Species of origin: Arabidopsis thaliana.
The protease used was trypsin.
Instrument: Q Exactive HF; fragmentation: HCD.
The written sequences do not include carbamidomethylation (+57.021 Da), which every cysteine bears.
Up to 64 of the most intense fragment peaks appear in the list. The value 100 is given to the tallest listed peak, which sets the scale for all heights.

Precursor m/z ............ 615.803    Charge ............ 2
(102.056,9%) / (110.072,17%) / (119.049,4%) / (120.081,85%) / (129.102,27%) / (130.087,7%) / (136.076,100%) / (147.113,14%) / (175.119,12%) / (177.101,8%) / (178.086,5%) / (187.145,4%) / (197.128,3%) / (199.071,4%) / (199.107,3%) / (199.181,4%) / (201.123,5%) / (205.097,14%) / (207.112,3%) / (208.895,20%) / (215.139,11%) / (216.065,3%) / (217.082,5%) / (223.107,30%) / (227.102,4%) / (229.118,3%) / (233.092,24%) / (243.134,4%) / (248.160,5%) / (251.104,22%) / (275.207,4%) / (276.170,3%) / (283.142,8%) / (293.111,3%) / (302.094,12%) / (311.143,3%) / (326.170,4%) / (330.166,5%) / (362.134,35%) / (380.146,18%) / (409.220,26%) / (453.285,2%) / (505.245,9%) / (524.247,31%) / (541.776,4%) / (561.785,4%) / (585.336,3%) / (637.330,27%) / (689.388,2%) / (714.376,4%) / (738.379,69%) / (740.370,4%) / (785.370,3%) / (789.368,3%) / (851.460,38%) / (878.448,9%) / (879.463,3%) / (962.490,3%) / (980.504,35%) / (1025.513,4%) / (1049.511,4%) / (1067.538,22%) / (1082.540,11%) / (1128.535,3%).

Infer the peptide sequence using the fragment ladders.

Since the precursor at m/z 615.803 has charge 2+, its neutral mass is 1229.591 Da.

y fragments, read from the C-terminus, starting with one water and one proton (19.018):
y1 175.119: +156.101 = R
y3 409.220: +234.101 = perhaps A + Y, or F + S, or H + P (order unknown)
y4 524.247: +115.027 = D
y5 637.330: +113.083 = L/I
y6 738.379: +101.049 = T
y7 851.460: +113.081 = L/I
y8 980.504: +129.044 = E
y9 1067.538: +87.034 = S
Last y ion to whole peptide (MH+): 163.06 = Y

Starting from a proton (1.007), the b series reads from the N-terminus:
b2 251.104: +250.097 = perhaps S + Y (order unknown)
b3 380.146: +129.042 = E

Putting the steps together: YSELTLD<234.101>R. This is not a full sequence. I and L are not distinguished.

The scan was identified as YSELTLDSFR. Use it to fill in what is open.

The gap of 234.101 is SF, calculated 234.100.
Whole peptide: calculated 1229.593 Da, measured 1229.591.

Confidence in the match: near certain, 99%
Annotated peaks: immonium Y (136.08), immonium F (120.08), y6 (738.38), y7 (851.46), y8 (980.50), b3-H2O (362.13), y4 (524.25), a2 (223.11), y5 (637.33), y3 (409.22), b2-H2O (233.09), y9 (1067.54), b2 (251.10), b3 (380.15), y1 (175.12), LT internal (215.14), immonium E (102.06), LD-CO internal (201.12), SE internal (217.08), SEL internal (330.17), LT-CO internal (187.15), EL internal (243.13), SE-H2O internal (199.07), y8-H2O (962.49), LD internal (229.12), LT-H2O internal (197.13)